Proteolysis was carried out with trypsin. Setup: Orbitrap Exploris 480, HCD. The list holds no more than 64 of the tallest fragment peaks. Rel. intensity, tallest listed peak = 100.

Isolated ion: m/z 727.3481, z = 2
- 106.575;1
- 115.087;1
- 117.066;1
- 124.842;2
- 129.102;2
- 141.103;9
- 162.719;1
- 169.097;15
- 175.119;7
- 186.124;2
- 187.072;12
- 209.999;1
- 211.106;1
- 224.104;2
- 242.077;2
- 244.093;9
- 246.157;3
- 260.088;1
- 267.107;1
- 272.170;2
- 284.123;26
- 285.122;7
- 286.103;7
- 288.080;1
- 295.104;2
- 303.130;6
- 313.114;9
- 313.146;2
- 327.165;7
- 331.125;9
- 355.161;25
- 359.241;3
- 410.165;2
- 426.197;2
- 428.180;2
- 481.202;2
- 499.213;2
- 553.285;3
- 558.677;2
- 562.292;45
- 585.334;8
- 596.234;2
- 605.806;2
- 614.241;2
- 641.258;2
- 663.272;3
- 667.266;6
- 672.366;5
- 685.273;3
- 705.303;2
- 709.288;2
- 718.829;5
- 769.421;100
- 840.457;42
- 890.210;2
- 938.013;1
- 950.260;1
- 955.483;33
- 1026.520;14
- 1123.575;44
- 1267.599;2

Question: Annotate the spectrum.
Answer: 141.103 = internal PA-CO | 169.097 = internal PA | 175.119 = y1 | 187.072 = b2 | 242.077 = internal DGS-H2O | 244.093 = b3 | 246.157 = y2 | 260.088 = internal DGS | 284.123 = internal PAD | 303.130 = a4 | 313.114 = b4-H2O | 331.125 = b4 | 355.161 = internal PADA | 359.241 = y3 | 410.165 = b5-H2O | 428.180 = b5 | 481.202 = b6-H2O | 499.213 = b6 | 553.285 = y11-H2O^2 | 562.292 = y11^2 | 585.334 = y5 | 596.234 = b7-H2O | 605.806 = y12^2 | 614.241 = b7 | 667.266 = b8-H2O | 672.366 = y6 | 685.273 = b8 | 718.829 = prec-NH3^2 | 769.421 = y7 | 840.457 = y8 | 955.483 = y9 | 1026.520 = y10 | 1123.575 = y11

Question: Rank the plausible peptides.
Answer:
* ADGSPADAPSPELAR [99%]

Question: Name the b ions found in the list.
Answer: b2, b3, b4, b5, b6, b7 and b8.